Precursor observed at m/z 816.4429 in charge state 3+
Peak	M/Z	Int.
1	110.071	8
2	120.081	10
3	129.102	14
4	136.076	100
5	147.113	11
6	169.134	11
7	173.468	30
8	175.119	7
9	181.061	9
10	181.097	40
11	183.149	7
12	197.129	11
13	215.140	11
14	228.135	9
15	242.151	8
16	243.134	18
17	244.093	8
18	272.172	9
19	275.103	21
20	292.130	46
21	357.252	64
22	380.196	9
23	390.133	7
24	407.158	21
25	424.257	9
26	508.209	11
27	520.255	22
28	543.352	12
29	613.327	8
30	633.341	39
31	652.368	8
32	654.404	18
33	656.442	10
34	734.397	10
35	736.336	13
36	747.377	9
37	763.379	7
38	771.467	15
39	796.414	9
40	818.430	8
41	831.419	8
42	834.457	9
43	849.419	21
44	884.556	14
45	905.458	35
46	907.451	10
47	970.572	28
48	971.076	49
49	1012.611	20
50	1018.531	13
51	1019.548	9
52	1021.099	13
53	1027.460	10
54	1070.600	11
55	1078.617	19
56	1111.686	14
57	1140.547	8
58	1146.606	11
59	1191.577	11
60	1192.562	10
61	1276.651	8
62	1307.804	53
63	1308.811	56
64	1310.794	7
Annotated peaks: Imm-H at 110.07, y1-H2O+ at 129.10, Imm-Y at 136.08, y1+ at 147.11, int. PV-CO at 169.13, int. PV at 197.13, int. VQ at 228.14, int. QI at 242.15, int. QD at 244.09, b2-NH3+ at 275.10, b2+ at 292.13, y3+ at 357.25, int. EHI at 380.20, b3-NH3+ at 390.13, b3+ at 407.16, int. PVVQ at 424.26, b4+ at 508.21, int. PGVEH at 520.26, y5+ at 543.35, int. PGVEHI at 633.34, int. PVVQID at 652.37, y12++ at 654.40, y6+ at 656.44, y7+ at 771.47, y8+ at 884.56, y18++ at 970.57, y18++ M+1 at 971.08, y9+ at 1012.61, y19++ at 1021.10, b9+ at 1027.46, y20++ at 1078.62, y10+ at 1111.69, b10+ at 1140.55, y12+ at 1307.80, y12+ M+1 at 1308.81
Candidate sequences:
1. YQDTPGVEHIPVVQIDLSVPLK	high
Calculated mass: 2446.3108 Da
Taxon: Homo sapiens
Precursor neutral mass: 2446.307 Da

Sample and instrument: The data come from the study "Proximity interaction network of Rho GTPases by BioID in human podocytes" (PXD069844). The sample was sourced from Homo sapiens. Peptides were produced with trypsin as the protease. Data were collected on Orbitrap Fusion.